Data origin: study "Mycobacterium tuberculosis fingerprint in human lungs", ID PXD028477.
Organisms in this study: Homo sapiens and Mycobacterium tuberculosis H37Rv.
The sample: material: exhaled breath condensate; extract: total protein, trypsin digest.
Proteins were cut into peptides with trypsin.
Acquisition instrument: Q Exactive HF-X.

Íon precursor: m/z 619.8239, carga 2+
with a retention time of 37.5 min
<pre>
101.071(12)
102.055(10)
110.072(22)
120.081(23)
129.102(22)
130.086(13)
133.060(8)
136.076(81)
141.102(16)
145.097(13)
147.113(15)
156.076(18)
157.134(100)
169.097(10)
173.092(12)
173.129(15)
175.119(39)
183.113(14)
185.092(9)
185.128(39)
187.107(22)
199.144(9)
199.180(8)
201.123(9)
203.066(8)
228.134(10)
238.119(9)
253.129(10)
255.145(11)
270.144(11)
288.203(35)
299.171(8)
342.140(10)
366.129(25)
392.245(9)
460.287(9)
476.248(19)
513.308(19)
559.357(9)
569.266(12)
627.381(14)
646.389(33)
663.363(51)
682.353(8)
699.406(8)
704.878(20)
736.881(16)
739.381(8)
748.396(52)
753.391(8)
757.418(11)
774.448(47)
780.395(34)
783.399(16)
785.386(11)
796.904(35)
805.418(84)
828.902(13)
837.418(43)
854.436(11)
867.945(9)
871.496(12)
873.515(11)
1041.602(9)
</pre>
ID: SDYVQSVTALR
Match confidence: high
Also possible: none
Elemental formula: C53H87N15O19
Calculated mass: 1237.6303 Da
Precursor mass error: +2.4 ppm
Matched intensity: 24%
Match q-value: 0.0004
Protein match: Probable transcriptional regulatory protein (Probably LuxR/UhpA-family) (Rv0386, O53720)
Protein positions: 973-983
Precursor neutral mass: 1237.633 Da
Peak assignments:
y1+	175.119
y2+	288.203
y4+	460.287
y5+	559.357
y6+	646.389
y7+	774.448
y8+	873.515
b2+	203.066
b3+	366.129
y7-NH3+	757.418
Imm-Q	101.071
Imm-Y	136.076